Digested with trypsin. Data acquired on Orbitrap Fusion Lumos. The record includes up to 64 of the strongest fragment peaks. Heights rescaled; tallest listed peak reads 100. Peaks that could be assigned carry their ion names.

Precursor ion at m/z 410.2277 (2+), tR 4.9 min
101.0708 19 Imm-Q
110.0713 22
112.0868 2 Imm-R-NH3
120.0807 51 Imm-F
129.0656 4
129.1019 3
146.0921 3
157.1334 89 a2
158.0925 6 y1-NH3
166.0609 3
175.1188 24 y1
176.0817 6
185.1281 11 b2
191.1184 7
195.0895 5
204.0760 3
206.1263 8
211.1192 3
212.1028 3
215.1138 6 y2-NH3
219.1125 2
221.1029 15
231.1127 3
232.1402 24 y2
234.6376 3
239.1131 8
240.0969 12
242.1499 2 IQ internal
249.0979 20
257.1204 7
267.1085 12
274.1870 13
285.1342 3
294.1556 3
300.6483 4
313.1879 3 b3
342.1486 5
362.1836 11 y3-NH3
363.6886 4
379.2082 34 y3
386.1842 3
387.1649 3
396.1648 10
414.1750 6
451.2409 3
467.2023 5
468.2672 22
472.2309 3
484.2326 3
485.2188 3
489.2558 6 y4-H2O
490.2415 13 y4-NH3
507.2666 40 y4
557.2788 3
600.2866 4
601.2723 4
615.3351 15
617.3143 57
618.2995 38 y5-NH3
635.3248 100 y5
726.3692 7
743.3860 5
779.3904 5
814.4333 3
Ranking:
#1 AIQQFGR	0.99
Formula: C36H58N12O10 | Theoretical neutral mass: 818.4399 Da | Explained intensity: 58% | Bond coverage: 5 of 6 | Precursor neutral mass: 818.441 Da